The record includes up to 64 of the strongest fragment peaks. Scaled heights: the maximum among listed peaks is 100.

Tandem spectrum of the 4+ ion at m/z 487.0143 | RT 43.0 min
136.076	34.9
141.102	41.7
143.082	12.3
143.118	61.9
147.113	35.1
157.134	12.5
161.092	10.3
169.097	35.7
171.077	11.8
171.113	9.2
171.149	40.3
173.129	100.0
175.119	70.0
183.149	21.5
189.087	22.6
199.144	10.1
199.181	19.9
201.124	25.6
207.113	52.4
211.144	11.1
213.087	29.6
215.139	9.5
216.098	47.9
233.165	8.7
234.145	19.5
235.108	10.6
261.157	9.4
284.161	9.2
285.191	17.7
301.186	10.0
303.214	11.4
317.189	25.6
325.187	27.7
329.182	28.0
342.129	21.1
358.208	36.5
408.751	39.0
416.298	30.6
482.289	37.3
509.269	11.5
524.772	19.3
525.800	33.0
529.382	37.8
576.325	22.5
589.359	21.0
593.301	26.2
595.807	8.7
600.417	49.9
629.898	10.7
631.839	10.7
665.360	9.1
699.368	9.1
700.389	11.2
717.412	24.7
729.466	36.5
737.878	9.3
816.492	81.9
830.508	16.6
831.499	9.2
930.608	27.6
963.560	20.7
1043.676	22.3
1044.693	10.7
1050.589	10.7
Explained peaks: 175.119 y1, 303.214 y2, 416.298 y3, 529.382 y4, 600.417 y5, 729.466 y6, 816.492 y7, 408.751 y7++, 963.560 y8, 482.289 y8++, 1050.589 y9, 525.800 y9++, 576.325 y10++, 285.191 b2, 665.360 b6, 631.839 y11-H2O++, 737.878 y13-H2O++, 342.129 internal PDE
Plausible peptides:
#1 [Carbamidomethyl]-VKPAPDETSFSEALLKR 55%
#2 VK[Carbamidomethyl]PAPDETSFSEALLKR 10%
Localization is not certain.
Measured neutral mass: 1944.028 Da

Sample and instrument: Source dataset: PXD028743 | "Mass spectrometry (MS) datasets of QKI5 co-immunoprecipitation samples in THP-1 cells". Species of origin: Homo sapiens. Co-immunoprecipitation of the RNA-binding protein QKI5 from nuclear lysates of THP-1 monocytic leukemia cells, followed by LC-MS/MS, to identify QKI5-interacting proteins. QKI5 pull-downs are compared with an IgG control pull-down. Sample details: strain: THP-1; material: nuclear lysate; treatment: anti-QKI5 immunoprecipitation. The protease here was trypsin. The instrument was Q Exactive, and the fragmentation method was HCD.